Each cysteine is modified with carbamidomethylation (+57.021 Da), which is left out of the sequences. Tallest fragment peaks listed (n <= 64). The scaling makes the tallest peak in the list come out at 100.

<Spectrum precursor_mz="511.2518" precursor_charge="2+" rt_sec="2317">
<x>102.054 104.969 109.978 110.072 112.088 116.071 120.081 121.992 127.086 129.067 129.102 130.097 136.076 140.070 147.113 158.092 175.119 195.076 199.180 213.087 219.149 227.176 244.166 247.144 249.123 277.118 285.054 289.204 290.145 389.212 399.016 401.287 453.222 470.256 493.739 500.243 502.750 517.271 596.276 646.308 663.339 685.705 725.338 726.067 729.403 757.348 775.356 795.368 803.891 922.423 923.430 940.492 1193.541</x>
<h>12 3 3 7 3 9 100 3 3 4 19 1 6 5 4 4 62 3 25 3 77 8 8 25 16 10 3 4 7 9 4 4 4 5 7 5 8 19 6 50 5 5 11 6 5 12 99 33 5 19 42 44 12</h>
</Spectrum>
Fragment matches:
175.119	y_1
290.145	y_2
389.212	y_3
517.271	y_4
646.308	y_5
775.356	y_6
922.423	y_7
247.144	b_2
158.092	y_1-NH3
500.243	y_4-NH3
757.348	y_6-H2O
219.149	a_2
249.123	internal FE-CO
277.118	internal FE
102.054	E immonium
112.088	R-NH3 immonium
120.081	F immonium
Leading candidate: VFEEQVDR
Confidence in the match: firm
Modifications: none; Molecular formula: C44H68N12O16; Explained intensity: 62%; Protein: Caldesmon-related protein (Crtp, Q9U484)

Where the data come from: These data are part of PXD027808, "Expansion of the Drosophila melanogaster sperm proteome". Source organism: Drosophila melanogaster. Recorded for this sample: strain: w1118; material: sperm from seminal vesicles; time: 7 days old; medium: cornmeal medium. The enzyme used for digestion was trypsin. Measurements were performed with Q Exactive as the instrument.